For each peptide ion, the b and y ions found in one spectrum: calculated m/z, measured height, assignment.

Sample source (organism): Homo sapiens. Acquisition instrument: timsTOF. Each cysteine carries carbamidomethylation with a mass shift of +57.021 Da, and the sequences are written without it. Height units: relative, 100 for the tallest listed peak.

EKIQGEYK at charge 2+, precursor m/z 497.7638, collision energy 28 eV
258.145   13% "b2+"
310.176   18% "y2+"
371.229   32% "b3+"
496.240   48% "y4+"
556.309   14% "b5+"
624.299   58% "y5+"
685.352   56% "b6+"
737.383   100% "y6+"
865.478   23% "y7+"

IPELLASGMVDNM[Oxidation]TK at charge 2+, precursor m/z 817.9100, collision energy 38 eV
340.187   27% "b3+"
453.271   62% "b4+"
509.239   40% "y4+"
566.355   62% "b5+"
624.266   100% "y5+"
637.392   49% "b6+"
723.334   46% "y6+"
724.424   46% "b7+"
854.375   85% "y7+"
911.396   18% "y8+"
998.428   60% "y9+"
1011.554   46% "b10+"
1069.465   43% "y10+"
1182.549   43% "y11+"
1240.624   42% "b12+"

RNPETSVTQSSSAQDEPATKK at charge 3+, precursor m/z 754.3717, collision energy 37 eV
271.151   45% "b2+"
392.701   60% "b7++"
494.259   70% "y9++"
497.247   35% "b4+"
507.254   23% "b9++"
544.345   64% "y5+"
550.770   55% "b10++"
581.291   44% "y11++"
598.294   56% "b5+"
624.807   37% "y12++"
673.388   44% "y6+"
685.326   34% "b6+"
688.836   59% "y13++"
737.350   100% "b14++"
739.360   39% "y14++"
784.395   37% "b7+"
788.415   54% "y7+"
885.442   22% "b8+"
916.473   49% "y8+"
987.511   22% "y9+"
995.982   31% "y19++"
1013.501   30% "b9+"
1053.003   59% "y20++"
1074.543   26% "y10+"
1100.533   17% "b10+"
1161.575   18% "y11+"
1248.607   28% "y12+"
1345.634   38% "b13+"
1376.665   20% "y13+"
1477.713   17% "y14+"

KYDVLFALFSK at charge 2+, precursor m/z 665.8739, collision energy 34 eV
381.213   100% "y3+"
407.193   45% "b3+"
506.261   35% "b4+"
565.334   62% "y5+"
619.345   32% "b5+"
712.403   60% "y6+"
766.413   58% "b6+"
825.487   19% "y7+"
837.451   48% "b7+"
924.555   68% "y8+"
950.535   37% "b8+"
1039.582   32% "y9+"
1097.603   54% "b9+"
1202.646   59% "y10+"

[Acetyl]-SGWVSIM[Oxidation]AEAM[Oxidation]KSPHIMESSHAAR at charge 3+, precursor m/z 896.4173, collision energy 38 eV
683.312   75% "b12++"
725.865   100% "y13++"
726.828   66% "b13++"
757.359   81% "y7+"
775.355   50% "b14++"
890.408   81% "b8+"
900.426   66% "b16++"
1117.500   70% "b20++"